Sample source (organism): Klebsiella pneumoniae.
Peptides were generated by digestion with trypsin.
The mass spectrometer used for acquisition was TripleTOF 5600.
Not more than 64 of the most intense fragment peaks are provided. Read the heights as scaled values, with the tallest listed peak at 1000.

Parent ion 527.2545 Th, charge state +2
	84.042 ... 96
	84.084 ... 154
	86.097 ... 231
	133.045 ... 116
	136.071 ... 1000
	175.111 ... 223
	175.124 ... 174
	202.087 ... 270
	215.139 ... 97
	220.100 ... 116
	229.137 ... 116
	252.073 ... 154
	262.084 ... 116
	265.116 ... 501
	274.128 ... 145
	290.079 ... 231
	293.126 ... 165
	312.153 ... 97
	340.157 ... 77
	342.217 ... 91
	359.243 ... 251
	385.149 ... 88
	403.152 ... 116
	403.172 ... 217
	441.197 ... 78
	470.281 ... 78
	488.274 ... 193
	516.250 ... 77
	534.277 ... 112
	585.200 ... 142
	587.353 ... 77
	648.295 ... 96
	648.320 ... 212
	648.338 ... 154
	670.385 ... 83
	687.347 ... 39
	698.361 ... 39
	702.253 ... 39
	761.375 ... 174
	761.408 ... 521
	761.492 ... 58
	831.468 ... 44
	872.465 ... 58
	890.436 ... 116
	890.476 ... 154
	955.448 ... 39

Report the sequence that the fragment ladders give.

The precursor ion (m/z 527.2545, charge 2+) has a neutral mass of 1052.494 Da.

y ions: C-terminus first, starting mass water plus a proton (19.018):
y1 175.124: +156.106 = R
y3 359.243: +184.119 = possibly A + L/I
y4 488.274: +129.031 = E
y5 648.320: +160.046 = C(+57.02)
y6 761.408: +113.088 = L/I
y7 890.436: +129.028 = E
What remains between the final y ion and the whole peptide (MH+)? 163.07 = Y

What the steps support is YELC(cam)E[gap 184.119]R; they leave the rest open. L is written for L/I.

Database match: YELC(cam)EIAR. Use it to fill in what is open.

Gap 184.119 -> IA (184.121)
The peptide's calculated mass is 1052.496 Da.

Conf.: 99%
Fragment ions: 86.097 L/I immonium, 133.045 C(cam) immonium, 175.124 y1, 265.116 a2, 342.217 y3-NH3, 359.243 y3, 470.281 y4-H2O, 488.274 y4, 516.250 internal LC(cam)EI, 648.320 y5, 761.408 y6, 890.436 y7